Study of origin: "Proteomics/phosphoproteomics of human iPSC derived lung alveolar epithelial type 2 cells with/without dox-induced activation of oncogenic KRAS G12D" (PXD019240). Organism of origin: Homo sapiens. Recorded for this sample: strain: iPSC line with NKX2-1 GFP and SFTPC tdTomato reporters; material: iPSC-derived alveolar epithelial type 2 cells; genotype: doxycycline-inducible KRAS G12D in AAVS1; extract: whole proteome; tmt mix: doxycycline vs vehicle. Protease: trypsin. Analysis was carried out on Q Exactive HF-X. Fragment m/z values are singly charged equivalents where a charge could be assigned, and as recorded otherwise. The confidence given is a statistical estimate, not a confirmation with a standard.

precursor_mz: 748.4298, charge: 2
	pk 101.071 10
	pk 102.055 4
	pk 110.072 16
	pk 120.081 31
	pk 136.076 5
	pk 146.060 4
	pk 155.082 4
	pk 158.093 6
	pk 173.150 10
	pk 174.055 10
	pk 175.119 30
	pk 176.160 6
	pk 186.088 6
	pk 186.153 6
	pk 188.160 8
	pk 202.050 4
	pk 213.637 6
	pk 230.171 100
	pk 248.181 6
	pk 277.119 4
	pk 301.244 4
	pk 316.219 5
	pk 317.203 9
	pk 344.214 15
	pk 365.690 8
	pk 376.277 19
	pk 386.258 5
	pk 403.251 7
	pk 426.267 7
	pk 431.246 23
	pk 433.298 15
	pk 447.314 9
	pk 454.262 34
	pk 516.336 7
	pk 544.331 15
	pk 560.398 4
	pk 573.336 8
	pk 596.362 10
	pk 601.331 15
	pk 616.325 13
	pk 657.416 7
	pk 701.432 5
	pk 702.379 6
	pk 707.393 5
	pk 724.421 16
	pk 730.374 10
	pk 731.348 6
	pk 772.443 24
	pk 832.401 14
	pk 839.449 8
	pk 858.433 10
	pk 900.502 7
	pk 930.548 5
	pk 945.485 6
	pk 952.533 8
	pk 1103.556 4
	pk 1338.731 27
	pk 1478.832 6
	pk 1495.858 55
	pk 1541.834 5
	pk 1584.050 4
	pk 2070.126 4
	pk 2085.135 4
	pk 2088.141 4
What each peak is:
- 230.17: cleaved tag
- 1495.86: precursor
- 772.44: b5
- 431.25: b2
- 376.28: y1
- 724.42: y4
- 433.30: y2
- 344.21: b1
- 544.33: b3
- 596.36: y3
- 101.07: Imm-Q
- 952.53: y6
- 839.45: y5
- 403.25: a2
- 516.34: a3
- 900.50: b6
- 657.42: b4
- 136.08: Imm-Y
- 707.39: y4-NH3
- 316.22: a1
- 1103.56: b8-NH3
Suggested sequence: [TMT6plex]-NSILDQYGK[TMT6plex] (99%)
Mods: a TMT 6/10/11-plex tag on the N-terminus and a TMT 6/10/11-plex tag on K9; Chemical formula: C61[13C]8H112N14[15N]2O20; Monoisotopic mass: 1494.8448 Da; Precursor mass error: +0.2 ppm; Bond coverage: 8 of 8; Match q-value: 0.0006; Organism: Homo sapiens; Order not shown by the fragments: none